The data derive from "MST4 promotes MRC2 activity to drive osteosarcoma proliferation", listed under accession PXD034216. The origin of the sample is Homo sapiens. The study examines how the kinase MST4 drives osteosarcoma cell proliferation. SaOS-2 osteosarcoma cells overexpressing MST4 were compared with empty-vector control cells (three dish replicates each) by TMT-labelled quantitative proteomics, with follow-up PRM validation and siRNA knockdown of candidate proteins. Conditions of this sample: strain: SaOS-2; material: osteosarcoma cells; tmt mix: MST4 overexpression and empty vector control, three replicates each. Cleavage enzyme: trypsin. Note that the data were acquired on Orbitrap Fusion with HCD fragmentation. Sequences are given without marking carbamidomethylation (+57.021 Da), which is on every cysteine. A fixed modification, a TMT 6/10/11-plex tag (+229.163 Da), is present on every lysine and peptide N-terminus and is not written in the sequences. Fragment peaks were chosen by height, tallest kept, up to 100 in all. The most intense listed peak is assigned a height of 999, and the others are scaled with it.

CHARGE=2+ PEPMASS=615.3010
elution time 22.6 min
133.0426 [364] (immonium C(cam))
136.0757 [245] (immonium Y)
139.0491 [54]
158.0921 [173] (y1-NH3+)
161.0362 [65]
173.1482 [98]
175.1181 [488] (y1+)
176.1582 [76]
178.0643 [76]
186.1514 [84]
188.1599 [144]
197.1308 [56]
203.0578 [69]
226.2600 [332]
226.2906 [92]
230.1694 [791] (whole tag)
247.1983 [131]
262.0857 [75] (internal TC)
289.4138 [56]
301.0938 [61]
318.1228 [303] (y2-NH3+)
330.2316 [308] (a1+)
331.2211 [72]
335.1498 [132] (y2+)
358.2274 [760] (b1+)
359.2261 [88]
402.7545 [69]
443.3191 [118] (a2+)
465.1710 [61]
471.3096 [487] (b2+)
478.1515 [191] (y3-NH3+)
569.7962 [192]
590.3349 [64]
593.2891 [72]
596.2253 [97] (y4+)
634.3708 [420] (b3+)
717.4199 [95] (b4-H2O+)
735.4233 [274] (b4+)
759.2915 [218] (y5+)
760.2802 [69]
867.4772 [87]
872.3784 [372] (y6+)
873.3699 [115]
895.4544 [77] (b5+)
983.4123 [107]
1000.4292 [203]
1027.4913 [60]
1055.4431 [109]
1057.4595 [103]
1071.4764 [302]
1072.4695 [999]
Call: QIYTCCR (confident)
PTMs: only the fixed ones
Calculated mass: 1228.5896 Da
Mass error: -1.7 ppm
Explained intensity: 59%
Backbone bonds with an ion: 6 of 6
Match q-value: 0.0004
From protein: Proteasomal ATPase-associated factor 1 (PAAF1, Q9BRP4)
Position in protein: 374-380
Taxon: Homo sapiens
Precursor neutral mass: 1228.587 Da